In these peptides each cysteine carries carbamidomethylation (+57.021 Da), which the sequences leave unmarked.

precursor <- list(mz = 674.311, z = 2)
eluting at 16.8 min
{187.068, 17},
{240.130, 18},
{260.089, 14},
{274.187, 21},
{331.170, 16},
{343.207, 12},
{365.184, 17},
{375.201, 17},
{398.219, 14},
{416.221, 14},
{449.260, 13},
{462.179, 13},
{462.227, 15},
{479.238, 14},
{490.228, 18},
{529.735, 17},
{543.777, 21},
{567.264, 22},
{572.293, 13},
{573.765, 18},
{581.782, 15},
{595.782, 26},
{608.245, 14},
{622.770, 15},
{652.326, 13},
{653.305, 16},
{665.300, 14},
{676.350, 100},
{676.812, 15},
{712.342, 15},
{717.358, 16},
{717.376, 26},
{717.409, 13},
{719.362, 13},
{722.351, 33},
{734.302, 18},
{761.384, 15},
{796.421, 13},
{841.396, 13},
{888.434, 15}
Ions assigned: 343.207 (y3 +PAR); 365.184 (y6^2+ +DDR); 479.238 (y8^2+ +VE); 490.228 (b5); 734.302 (b7 +ED); 712.342 (y6-17); 665.300 (prec-18^2+)
Ranking:
  GEFGVEDDRPAR | high, 90%
PTMs: none | Chemical formula: C56H86N18O21 | Matched intensity: 15% | Bonds covered: 5 of 11 | From protein: GRIP and coiled-coil domain-containing protein 1 (GCC1, Q96CN9) | Residues: 112-123 | Taxon: Homo sapiens | Observed mass: 1346.607 Da

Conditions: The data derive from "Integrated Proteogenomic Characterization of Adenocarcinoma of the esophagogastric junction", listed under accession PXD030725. This one is from Homo sapiens. Sample details: material: esophagogastric junction tissue. Protein digestion was performed with trypsin. For these measurements the instrument was autoflex.